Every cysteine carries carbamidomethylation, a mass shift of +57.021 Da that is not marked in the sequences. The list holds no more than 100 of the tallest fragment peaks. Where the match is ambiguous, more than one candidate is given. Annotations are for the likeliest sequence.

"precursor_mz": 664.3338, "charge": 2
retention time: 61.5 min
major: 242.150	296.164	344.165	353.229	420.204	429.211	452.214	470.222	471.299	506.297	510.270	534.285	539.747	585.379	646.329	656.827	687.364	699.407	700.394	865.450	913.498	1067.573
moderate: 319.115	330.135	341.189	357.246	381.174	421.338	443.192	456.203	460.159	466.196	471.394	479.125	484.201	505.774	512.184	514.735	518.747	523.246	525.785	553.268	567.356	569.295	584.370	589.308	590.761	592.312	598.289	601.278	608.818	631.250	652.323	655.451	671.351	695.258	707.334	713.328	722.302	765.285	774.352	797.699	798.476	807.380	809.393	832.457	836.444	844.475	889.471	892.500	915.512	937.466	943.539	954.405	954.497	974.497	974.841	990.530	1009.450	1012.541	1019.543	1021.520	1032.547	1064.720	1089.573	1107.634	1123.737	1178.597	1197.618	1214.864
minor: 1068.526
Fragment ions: 357.246 y3 | 471.299 y4 | 584.370 y5 | 699.407 y6 | 798.476 y7 | 913.498 y8 | 505.774 y9^2 | 1067.573 y10 | 534.285 y10^2 | 567.356 y5-NH3 | 525.785 y10-NH3^2 | 1178.597 y11-H2O | 512.184 b5-H2O | 954.405 b9-NH3
Ranked matches:
1. MEGPDVDINLPK | very strong
Chemical formula: C57H94N14O20S
Precursor mass error: +3.1 ppm
Matched intensity: 23%
Cleavages seen: 8 of 11
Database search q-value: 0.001
Order taken from the database: M1-E2, L10-K12

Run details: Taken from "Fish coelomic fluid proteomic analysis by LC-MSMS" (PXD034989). Proteolytic enzyme: trypsin. Analysis was carried out on timsTOF Pro.